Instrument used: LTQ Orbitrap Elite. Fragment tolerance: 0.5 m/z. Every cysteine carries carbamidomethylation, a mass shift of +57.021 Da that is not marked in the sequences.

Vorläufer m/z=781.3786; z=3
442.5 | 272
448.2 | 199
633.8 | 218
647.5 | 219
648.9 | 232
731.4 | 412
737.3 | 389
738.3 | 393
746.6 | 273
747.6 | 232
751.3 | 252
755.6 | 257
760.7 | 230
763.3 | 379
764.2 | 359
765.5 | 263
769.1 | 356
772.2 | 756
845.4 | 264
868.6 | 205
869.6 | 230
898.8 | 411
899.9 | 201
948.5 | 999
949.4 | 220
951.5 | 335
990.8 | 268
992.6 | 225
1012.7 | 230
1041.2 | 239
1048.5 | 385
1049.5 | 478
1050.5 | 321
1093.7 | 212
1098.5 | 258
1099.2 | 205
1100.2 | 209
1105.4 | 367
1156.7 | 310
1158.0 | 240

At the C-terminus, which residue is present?
Lysine [K].

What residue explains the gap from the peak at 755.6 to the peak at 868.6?
Gap of 113.0 observed, consistent with residue mass 113.1 for leucine or isoleucine (L/I).

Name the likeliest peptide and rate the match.
* RGIDVTLLCQHGGLCVDEGDK (firm, 99%)

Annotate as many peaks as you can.
| m/z | ion |
|---|---|
| 1049.5 | y10+ |
| 1050.5 | y10+ 13C |
| 1156.7 | b10+ |
| 442.5 | b4+ |
| 1098.5 | b20++ |
| 755.6 | b7+ |
| 1041.2 | b19++ |
| 648.9 | y12-H2O++ |
| 1012.7 | b18++ |
| 992.6 | y9+ |
| 647.5 | b11++ |
| 1093.7 | y20++ |
| 868.6 | b8+ |
| 448.2 | y4+ |

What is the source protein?
Neurogenic locus notch homolog protein 1 (Notch1, Q01705), residues 1108 to 1128.

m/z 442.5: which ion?
The ion b4+ accounts for m/z 442.5: the first 4 residues (RGID), charge 1+.

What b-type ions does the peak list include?
b4, b7, b8, b10, b11, b18, b19 and b20.